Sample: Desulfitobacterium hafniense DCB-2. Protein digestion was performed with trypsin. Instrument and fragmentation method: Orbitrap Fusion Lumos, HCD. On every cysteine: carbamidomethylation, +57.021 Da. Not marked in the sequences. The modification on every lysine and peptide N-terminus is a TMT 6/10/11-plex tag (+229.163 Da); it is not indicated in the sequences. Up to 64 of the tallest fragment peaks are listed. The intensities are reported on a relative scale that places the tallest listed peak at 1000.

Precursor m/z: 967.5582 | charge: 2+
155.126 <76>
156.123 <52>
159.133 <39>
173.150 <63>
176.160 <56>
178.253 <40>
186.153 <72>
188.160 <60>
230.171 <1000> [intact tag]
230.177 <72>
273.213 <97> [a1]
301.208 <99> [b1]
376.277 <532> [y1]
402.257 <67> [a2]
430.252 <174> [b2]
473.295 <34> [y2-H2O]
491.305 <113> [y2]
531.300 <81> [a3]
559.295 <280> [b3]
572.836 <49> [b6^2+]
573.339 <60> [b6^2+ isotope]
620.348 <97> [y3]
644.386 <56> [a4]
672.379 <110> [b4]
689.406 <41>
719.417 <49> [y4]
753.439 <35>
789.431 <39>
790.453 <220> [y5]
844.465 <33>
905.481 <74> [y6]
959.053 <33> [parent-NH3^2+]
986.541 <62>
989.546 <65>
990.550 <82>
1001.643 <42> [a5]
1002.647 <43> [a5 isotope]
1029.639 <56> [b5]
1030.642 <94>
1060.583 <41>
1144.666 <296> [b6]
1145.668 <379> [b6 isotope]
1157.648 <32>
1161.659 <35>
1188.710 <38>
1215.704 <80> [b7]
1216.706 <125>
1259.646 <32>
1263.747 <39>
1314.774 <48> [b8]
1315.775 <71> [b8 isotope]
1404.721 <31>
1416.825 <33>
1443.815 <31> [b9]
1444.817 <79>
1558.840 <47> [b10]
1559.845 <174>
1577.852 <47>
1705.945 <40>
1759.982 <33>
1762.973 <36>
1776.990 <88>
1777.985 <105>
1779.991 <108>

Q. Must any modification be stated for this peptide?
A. Modifications to report: none.

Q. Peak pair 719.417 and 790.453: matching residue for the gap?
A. Observed difference: 71.036. Matching residue: alanine (A). Residue mass: 71.037.

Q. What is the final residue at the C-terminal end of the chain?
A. Lysine (K).

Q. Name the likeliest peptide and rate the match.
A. AEELKDAVEDK
P(correct): 0.99

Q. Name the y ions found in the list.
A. y1, y2, y3, y4, y5 and y6.

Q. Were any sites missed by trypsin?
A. Missed cleavages: 1; C-terminal to K5.